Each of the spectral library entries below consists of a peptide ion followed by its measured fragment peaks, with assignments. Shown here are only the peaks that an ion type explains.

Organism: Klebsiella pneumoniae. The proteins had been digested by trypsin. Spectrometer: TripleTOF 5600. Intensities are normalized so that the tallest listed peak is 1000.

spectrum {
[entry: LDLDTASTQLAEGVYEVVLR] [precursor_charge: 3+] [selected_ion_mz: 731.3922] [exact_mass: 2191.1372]
# m/z	Height	ion
102.053	117	E immonium
258.107	208	internal-AEG
271.172	316	y2-NH3
288.118	121	internal-DTA
288.202	156	y2
387.270	319	y3
392.183	392	internal-VYE
486.347	550	y4
540.273	182	b5-H2O
558.285	130	b5
615.383	314	y5
629.311	117	b6
778.449	1000	y6
877.516	156	y7
927.454	196	b9-H2O
934.526	234	y8
1063.571	365	y9
1134.615	156	y10
}
Est. probability: 0.99

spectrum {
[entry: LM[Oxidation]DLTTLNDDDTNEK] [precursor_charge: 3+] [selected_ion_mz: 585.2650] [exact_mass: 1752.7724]
# m/z	Height	ion
86.095	1000	L/I immonium
258.143	876	y2-H2O
261.128	448	b2
263.070	571	internal-M[Oxidation]D
276.158	286	y2
312.155	357	b3-CH4SO
376.154	786	b3
489.242	286	b4
491.246	448	y4
572.279	286	b5-H2O
606.264	357	y5
721.296	376	y6
836.323	286	y7
933.328	143	y8-NH3
950.371	376	y8
}
Est. probability: 0.99